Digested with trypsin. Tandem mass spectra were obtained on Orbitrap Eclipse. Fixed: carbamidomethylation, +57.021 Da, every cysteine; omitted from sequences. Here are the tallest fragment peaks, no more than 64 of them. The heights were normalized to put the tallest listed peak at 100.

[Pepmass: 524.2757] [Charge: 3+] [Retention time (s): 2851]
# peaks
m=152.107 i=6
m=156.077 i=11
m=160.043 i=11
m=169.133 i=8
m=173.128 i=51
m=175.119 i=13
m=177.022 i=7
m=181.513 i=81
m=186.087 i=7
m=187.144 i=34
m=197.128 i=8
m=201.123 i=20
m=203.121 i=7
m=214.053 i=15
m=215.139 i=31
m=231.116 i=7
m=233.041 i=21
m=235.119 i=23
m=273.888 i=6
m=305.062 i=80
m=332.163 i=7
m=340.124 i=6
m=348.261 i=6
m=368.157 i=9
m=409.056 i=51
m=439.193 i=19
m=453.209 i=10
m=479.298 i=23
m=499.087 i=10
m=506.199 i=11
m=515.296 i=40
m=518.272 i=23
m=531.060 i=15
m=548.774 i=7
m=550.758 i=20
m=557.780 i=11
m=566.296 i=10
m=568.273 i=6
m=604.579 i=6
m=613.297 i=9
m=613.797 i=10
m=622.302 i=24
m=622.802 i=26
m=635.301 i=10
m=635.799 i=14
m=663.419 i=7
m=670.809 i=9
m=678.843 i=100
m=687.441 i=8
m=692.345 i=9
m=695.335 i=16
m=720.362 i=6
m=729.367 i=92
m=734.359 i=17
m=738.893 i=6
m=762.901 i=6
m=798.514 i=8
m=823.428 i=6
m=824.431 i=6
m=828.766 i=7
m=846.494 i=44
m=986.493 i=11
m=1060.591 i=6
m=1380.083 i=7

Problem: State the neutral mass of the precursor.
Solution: First m/z − 1.00728, then × 3: 1569.805 Da.

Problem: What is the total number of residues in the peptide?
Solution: Length: 12 residues.

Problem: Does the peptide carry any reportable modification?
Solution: Negative.

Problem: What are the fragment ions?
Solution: y10++ 678.843 | y11++ 729.367 | a2 187.144 | b2 215.139 | y9++ 13C 622.802 | y9++ 622.302 | precursor-H2O+++ 518.272 | y5 695.335 | y1 175.119 | y8++ 557.780 | y7 986.493 | y3 453.209 | y9-H2O++ 13C 613.797 | y4 566.296 | y9-H2O++ 613.297 | b2-H2O 197.128 | y8-H2O++ 548.774 | y11-H2O++ 720.362 | y6 823.428

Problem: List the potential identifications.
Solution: LTLEQYKEIYDR
Chance of being right: 0.99